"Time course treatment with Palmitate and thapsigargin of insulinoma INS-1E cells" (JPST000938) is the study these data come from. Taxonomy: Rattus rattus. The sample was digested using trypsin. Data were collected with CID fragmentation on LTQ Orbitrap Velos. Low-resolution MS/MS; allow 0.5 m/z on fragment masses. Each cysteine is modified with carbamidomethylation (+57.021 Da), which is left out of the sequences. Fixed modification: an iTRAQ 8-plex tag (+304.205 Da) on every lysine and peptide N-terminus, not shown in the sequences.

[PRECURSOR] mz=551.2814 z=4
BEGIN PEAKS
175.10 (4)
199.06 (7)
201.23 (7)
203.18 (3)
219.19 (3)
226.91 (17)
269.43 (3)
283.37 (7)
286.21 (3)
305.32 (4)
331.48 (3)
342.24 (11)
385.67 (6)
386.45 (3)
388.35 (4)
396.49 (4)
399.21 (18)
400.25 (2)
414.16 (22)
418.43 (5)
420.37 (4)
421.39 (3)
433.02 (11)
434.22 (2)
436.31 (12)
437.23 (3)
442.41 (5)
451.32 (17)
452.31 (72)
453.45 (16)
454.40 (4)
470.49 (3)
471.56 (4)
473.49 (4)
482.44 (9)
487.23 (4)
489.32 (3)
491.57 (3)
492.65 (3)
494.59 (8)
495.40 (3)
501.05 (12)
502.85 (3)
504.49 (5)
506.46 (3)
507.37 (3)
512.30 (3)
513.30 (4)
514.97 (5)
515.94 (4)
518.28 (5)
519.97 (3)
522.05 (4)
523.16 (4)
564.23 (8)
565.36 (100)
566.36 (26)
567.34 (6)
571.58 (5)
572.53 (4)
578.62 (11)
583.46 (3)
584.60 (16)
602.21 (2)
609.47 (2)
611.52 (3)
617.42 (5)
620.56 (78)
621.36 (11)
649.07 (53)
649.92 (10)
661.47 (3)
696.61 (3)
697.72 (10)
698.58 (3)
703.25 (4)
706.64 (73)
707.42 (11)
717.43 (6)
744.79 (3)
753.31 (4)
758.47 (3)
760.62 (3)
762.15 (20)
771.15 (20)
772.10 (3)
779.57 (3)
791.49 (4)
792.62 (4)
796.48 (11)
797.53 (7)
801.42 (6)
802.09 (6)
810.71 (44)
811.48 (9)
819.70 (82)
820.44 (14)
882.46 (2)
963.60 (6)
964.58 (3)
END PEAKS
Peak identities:
y1: 175.10
y8++: 501.05
y11++: 620.56
y11+++: 414.16
y12++: 649.07
y12+++: 433.02
y13++: 706.64
y14++: 771.15
y15++: 819.70
y16+++: 584.60
b1: 452.31
b2: 565.36
b4: 791.49
b6: 963.60
b6++: 482.44
b1 13C: 453.45
b6 13C: 964.58
Leading candidate: M[Oxidation]IPEDGPAAQSPERVER
Match confidence: high
Could also be: none in contention
Mods: oxidation on M1 | Error: -4.0 ppm | Explained intensity: 53% | Backbone bonds with an ion: 8 of 16